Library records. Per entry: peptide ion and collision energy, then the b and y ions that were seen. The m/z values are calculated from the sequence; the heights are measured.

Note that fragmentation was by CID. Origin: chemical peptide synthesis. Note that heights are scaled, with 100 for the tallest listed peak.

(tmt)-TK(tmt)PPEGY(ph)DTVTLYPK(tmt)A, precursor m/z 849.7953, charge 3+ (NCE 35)
272.686 2 [y3^2+]
331.218 7 [b1]
344.742 23 [b2^2+]
354.218 2 [y4^2+]
393.268 3 [b3^2+]
441.794 15 [b4^2+]
447.313 5 [y2]
461.284 5 [y6^2+]
506.316 39 [b5^2+]
534.826 11 [b6^2+]
544.366 100 [y3]
561.342 3 [y8^2+]
656.341 7 [b7^2+]
688.476 51 [b2]
707.429 73 [y4]
713.855 69 [b8^2+]
740.370 7 [y10^2+]
764.378 29 [b9^2+]
768.881 31 [y11^2+]
785.529 30 [b3]
813.913 51 [b10^2+]
820.513 56 [y5]
833.402 25 [y12^2+]
864.437 9 [b11^2+]
882.581 4 [b4]
920.979 23 [b12^2+]
921.561 70 [y6]
930.455 33 [y14^2+]
1002.510 56 [b13^2+]
1011.624 4 [b5]
1020.629 8 [y7]
1051.037 3 [b14^2+]
1068.645 3 [b6]
1109.084 2 [y15^2+]
1121.677 21 [y8]
1236.704 3 [y9]
1311.675 1 [b7]
1426.702 2 [b8]
1479.733 1 [y10]
1527.750 1 [b9]
1536.755 4 [y11]
1859.903 8 [y14]

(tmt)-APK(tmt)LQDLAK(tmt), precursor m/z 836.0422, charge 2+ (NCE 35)
301.207 6 [b1]
376.276 11 [y1]
447.313 5 [y2]
556.347 12 [b6^2+]
560.397 39 [y3]
612.889 3 [b7^2+]
648.408 3 [b8^2+]
675.424 6 [y4]
685.942 100 [y8^2+]
755.518 5 [b3]
803.482 30 [y5]
868.602 5 [b4]
916.567 6 [y6]
996.661 6 [b5]
1111.688 41 [b6]
1224.772 5 [b7]
1295.809 7 [b8]
1370.877 21 [y8]

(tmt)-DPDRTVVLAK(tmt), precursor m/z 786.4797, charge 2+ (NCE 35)
345.197 3 [b1]
376.276 2 [y1]
447.313 2 [y2]
508.345 13 [y7^2+]
557.277 4 [b3]
560.397 2 [y3]
614.385 100 [y9^2+]
659.465 2 [y4]
758.534 2 [y5]
859.581 2 [y6]
1015.683 3 [y7]
1196.684 1 [b9]
1227.762 4 [y9]

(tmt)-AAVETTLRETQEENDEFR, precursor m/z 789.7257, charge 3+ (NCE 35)
301.207 4 [b1]
322.187 20 [y2]
372.244 4 [b2]
451.230 21 [y3]
471.313 7 [b3]
536.322 5 [b8^2+]
566.257 2 [y4]
600.355 16 [b4]
651.367 3 [b10^2+]
680.300 9 [y5]
701.403 6 [b5]
715.396 9 [b11^2+]
726.821 3 [y11^2+]
779.917 6 [b12^2+]
802.451 5 [b6]
809.342 8 [y6]
833.887 1 [y13^2+]
844.439 21 [b13^2+]
884.411 19 [y14^2+]
901.460 9 [b14^2+]
915.535 3 [b7]
938.385 6 [y7]
948.932 5 [y15^2+]
958.974 100 [b15^2+]
998.466 7 [y16^2+]
1023.495 38 [b16^2+]
1033.985 13 [y17^2+]
1066.444 2 [y8]
1071.636 1 [b8]
1097.029 7 [b17^2+]
1167.491 4 [y9]
1296.534 4 [y10]

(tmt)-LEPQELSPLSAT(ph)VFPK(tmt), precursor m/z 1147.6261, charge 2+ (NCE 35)
343.254 8 [b1]
376.276 22 [y1]
472.297 38 [b2]
473.328 100 [y2]
569.350 3 [b3]
586.320 5 [y8^2+]
620.397 44 [y3]
634.846 3 [y9^2+]
678.362 4 [y10^2+]
697.408 10 [b4]
719.465 28 [y4]
734.904 4 [y11^2+]
799.426 5 [y12^2+]
826.451 24 [b5]
863.455 30 [y13^2+]
900.479 4 [y5]
911.981 13 [y14^2+]
939.535 36 [b6]
971.516 7 [y6]
976.503 35 [y15^2+]
1026.567 56 [b7]
1058.548 17 [y7]
1123.620 5 [b8]
1171.633 18 [y8]
1236.704 15 [b9]
1268.685 15 [y9]
1323.736 8 [b10]
1355.717 7 [y10]
1394.773 10 [b11]
1468.801 5 [y11]
1575.787 2 [b12]
1597.844 2 [y12]
1674.855 2 [b13]
1725.903 26 [y13]
1821.924 23 [b14]
1822.955 35 [y14]
1918.976 4 [b15]
1951.998 1 [y15]

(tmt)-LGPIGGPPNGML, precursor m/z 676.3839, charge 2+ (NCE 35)
263.142 1 [y2]
343.254 9 [b1]
400.276 4 [b2]
497.328 5 [b3]
531.260 5 [y5]
610.413 100 [b4]
628.312 47 [y6]
685.334 10 [y7]
724.456 36 [b6]
742.355 38 [y8]
821.508 4 [b7]
918.561 1 [b8]
952.492 4 [y10]
1009.514 4 [y11]
1032.604 4 [b9]
1089.625 10 [b10]
1220.666 1 [b11]

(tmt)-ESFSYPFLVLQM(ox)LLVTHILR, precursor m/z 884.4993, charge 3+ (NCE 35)
288.203 4 [y2]
359.213 4 [b1]
401.287 8 [y3]
446.245 4 [b2]
538.346 33 [y4]
556.336 8 [y9^2+]
593.313 17 [b3]
620.366 12 [y10^2+]
639.394 96 [y5]
676.908 17 [y11^2+]
680.345 25 [b4]
726.442 21 [y12^2+]
738.462 92 [y6]
782.984 21 [y13^2+]
843.409 100 [b5]
851.546 87 [y7]
856.518 29 [y14^2+]
940.461 4 [b6]
964.630 46 [y8]
1030.092 8 [y17^2+]
1087.530 50 [b7]
1103.626 4 [y18^2+]
1111.666 37 [y9]
1126.105 8 [b17^2+]
1147.142 4 [y19^2+]
1182.647 21 [b18^2+]
1200.614 46 [b8]
1239.724 63 [y10]
1299.682 54 [b9]
1352.808 21 [y11]
1412.766 21 [b10]
1451.877 4 [y12]
1540.825 4 [b11]

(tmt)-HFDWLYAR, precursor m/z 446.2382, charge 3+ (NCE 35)
175.119 3 [y1]
184.118 1 [b1^2+]
205.113 1 [y3^2+]
246.156 8 [y2]
257.652 2 [b2^2+]
261.655 3 [y4^2+]
315.166 86 [b3^2+]
354.695 10 [y5^2+]
367.229 23 [b1]
408.206 77 [b4^2+]
409.219 100 [y3]
464.748 24 [b5^2+]
485.743 5 [y7^2+]
514.298 5 [b2]
522.303 42 [y4]
546.279 3 [b6^2+]
629.324 29 [b3]
708.383 31 [y5]
815.404 13 [b4]
823.410 5 [y6]
928.488 2 [b5]

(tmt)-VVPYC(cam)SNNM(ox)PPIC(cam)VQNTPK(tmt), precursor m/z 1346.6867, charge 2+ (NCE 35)
428.307 23 [b2]
473.328 45 [y2]
574.376 9 [y3]
688.419 21 [y4]
691.887 5 [y10^2+]
816.478 18 [y5]
848.454 9 [b5]
915.546 12 [y6]
935.486 5 [b6]
1002.981 4 [y15^2+]
1049.529 12 [b7]
1075.577 34 [y7]
1084.510 4 [y16^2+]
1133.037 5 [y17^2+]
1163.572 29 [b8]
1182.571 9 [y18^2+]
1188.661 4 [y8]
1285.714 16 [y9]
1310.607 46 [b9]
1382.766 100 [y10]
1407.660 2 [b10]
1529.802 5 [y11]
1617.797 7 [b12]
1643.845 5 [y12]
1757.888 4 [y13]
1777.827 4 [b13]
1844.920 2 [y14]
1876.896 5 [b14]